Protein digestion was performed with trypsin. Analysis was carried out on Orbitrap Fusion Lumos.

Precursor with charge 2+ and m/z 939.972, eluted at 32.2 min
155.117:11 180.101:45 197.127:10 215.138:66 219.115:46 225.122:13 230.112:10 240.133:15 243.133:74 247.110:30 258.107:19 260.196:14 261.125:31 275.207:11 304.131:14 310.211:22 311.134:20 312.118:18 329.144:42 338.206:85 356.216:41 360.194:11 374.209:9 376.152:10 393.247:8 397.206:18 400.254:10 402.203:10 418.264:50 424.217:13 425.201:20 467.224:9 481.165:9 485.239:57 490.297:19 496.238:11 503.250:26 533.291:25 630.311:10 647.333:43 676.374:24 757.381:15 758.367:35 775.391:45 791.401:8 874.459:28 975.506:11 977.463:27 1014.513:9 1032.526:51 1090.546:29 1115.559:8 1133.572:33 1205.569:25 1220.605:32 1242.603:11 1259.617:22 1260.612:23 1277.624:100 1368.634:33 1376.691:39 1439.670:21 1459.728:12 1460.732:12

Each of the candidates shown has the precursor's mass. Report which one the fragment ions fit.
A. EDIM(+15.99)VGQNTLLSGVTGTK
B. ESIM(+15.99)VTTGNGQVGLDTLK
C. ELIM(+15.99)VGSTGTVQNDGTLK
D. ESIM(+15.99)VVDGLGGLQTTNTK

Option C: ELIM(+15.99)VGSTGTVQNDGTLK.

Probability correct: 0.99
Labelled peaks: a2 = 215.138, int M(+15.99)V-CO = 219.115, b2-H2O = 225.122, b2 = 243.133, int M(+15.99)V = 247.110, y2 = 260.196, int IM(+15.99) = 261.125, int M(+15.99)VG = 304.131, b3-H2O = 338.206, b3 = 356.216, int IM(+15.99)V = 360.194, int LIM(+15.99) = 374.209, y4-H2O = 400.254, y4 = 418.264, b4-H2O = 485.239, b4 = 503.250, y5 = 533.291, y6-NH3 = 630.311, y6 = 647.333, y7-H2O = 757.381, y7-NH3 = 758.367, y7 = 775.391, y8 = 874.459, y9 = 975.506, y10-H2O = 1014.513, y10 = 1032.526, y11-H2O = 1115.559, y11 = 1133.572, y12 = 1220.605, y13-H2O = 1259.617, y13-NH3 = 1260.612, y13 = 1277.624, y14 = 1376.691, y15-CH4SO = 1459.728, y15-CH4SO M+1 = 1460.732